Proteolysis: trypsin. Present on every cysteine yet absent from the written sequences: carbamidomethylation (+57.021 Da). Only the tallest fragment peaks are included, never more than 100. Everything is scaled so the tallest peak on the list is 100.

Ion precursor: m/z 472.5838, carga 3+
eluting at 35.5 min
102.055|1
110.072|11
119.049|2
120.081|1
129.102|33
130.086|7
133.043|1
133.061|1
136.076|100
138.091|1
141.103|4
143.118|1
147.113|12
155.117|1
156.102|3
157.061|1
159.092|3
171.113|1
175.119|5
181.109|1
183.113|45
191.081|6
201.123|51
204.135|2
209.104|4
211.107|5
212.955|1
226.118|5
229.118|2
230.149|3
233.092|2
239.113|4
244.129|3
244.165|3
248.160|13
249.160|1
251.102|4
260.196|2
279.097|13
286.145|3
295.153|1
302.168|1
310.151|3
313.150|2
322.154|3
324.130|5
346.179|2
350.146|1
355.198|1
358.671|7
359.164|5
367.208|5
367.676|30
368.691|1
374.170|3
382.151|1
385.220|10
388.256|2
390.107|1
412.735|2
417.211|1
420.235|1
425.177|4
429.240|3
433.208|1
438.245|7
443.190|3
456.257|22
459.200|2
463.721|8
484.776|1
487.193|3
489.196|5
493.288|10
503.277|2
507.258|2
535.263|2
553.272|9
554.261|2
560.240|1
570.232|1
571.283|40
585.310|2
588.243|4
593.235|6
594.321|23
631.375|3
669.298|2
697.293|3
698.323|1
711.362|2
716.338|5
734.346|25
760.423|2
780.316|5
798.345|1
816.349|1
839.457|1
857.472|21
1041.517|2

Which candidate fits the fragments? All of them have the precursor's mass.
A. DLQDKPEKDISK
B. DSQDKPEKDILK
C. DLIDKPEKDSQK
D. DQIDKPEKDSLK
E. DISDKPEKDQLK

E

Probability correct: 0.99
Peak assignments: {"imm(E)": 102.055, "y1-H2O": 129.102, "y1-NH3": 130.086, "y1": 147.113, "a2": 201.123, "b2-H2O": 211.107, "b2": 229.118, "y2": 260.196, "internal KPE": 355.198, "y3": 388.256, "y7-H2O^2+": 420.235, "y7^2+": 429.240, "y8-NH3^2+": 484.776, "y8^2+": 493.288, "y4": 503.277, "y10-H2O^2+": 585.310, "y10^2+": 594.321, "y5": 631.375, "internal PEKDQL": 711.362, "y6": 760.423, "y7-H2O": 839.457, "y7": 857.472}